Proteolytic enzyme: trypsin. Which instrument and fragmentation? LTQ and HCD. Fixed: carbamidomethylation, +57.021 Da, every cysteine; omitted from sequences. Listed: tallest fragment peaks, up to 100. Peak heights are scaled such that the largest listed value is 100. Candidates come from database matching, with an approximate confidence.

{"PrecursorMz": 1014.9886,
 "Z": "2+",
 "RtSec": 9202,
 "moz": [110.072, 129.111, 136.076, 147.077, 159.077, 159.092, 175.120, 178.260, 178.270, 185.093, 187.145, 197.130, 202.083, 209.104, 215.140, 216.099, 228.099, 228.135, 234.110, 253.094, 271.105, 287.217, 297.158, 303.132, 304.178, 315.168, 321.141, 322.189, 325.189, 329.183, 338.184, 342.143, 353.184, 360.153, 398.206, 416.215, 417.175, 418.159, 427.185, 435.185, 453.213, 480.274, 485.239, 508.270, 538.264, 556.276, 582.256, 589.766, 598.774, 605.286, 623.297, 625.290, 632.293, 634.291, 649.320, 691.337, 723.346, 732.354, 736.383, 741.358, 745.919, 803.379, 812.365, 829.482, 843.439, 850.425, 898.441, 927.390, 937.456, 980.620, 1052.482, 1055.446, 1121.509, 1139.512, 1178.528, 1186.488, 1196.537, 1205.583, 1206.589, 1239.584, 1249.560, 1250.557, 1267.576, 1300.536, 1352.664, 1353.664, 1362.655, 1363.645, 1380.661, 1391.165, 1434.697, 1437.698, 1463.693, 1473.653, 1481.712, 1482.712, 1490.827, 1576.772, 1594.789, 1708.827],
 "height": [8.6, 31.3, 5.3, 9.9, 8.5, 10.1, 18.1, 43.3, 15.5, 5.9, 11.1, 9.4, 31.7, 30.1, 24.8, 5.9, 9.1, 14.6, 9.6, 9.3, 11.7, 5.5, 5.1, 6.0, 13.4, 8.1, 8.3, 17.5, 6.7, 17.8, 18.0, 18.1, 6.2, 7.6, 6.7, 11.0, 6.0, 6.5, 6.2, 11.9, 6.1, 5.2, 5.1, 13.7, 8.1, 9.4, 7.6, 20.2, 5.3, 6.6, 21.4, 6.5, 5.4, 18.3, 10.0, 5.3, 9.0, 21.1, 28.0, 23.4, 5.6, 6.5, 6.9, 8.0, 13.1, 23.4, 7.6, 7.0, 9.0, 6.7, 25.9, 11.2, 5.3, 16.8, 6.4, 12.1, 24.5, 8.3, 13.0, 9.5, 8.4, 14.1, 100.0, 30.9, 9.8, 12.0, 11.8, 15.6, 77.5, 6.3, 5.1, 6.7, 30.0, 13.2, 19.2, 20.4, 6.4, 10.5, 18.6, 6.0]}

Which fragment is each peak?
y2 147.077, y3 234.110, y4 321.141, y5 435.185, y7 649.320, b2 209.104, b3 322.189, b4 508.270, b5 623.297, b6 736.383, b7 850.425, b8 937.456, b9 1052.482, b10 1139.512, b11 1196.537, b11++ 598.774, b12 1267.576, b12++ 634.291, b13 1380.661, b14 1481.712, b14++ 741.358, b15 1594.789, b16 1708.827, b17++ 898.441, y3-H2O 216.099, y4-H2O 303.132, y5-H2O 417.175, y5-NH3 418.159, y7-NH3 632.293, b3-H2O 304.178, b5-H2O 605.286, b10-H2O 1121.509, b11-H2O 1178.528, b11-H2O++ 589.766, b12-H2O 1249.560, b12-NH3 1250.557, b12-H2O++ 625.290, b13-H2O 1362.655, b13-NH3 1363.645, b14-H2O 1463.693, b14-H2O++ 732.354, b15-H2O 1576.772, a4 480.274, a12 1239.584, a13 1352.664, int. SA 159.077, int. IT-CO 187.145, int. IT-H2O 197.130, int. NS 202.083, int. IT 215.140, int. LN 228.135, int. LNS-H2O 297.158, int. LNS 315.168, int. TLN 329.183, int. NSSA 360.153, int. TLNS 416.215, Imm-H 110.072, Imm-W 159.092, a13 isotope 1353.664, b14 isotope 1482.712

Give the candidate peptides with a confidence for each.
HALWDLNSDSGAITLNSSAG - 0.99

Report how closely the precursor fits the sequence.
Theory gives m/z 1014.9847; the error is then +3.8 ppm.

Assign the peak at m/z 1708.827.
m/z: 1708.827 | Ion: b16 | Description: the first 16 residues (HALWDLNSDSGAITLN), charge 1+

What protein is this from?
Hypothetical conserved protein (RHE_PA00136, Q2K2M2), residues 39 to 58.

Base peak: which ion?
That's b12 at m/z 1267.576, in other words the first 12 residues (HALWDLNSDSGA), charge 1+.